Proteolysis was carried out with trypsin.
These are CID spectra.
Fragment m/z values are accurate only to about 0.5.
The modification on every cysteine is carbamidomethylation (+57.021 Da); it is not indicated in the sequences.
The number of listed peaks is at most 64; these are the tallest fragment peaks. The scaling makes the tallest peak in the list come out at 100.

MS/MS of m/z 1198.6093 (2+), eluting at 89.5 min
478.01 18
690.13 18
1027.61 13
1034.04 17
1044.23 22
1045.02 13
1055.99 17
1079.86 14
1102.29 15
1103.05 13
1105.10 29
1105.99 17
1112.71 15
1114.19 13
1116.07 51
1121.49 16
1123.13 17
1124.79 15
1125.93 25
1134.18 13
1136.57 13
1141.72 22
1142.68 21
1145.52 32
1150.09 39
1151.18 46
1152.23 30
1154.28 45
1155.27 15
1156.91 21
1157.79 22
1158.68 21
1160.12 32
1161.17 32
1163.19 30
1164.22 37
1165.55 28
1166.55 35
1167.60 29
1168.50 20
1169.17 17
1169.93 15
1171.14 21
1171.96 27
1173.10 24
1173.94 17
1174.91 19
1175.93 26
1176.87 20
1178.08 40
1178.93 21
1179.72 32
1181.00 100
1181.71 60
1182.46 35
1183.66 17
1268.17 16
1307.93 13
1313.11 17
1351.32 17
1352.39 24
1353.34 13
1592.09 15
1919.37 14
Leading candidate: DTSTLAENNVAENSFIVIMLSK
ID confidence: weak
Precursor neutral mass: 2395.204 Da
Explained peaks:
| m/z | ion |
|---|---|
| 690.13 | y6 or a7 |
| 1027.61 | b10-H2O |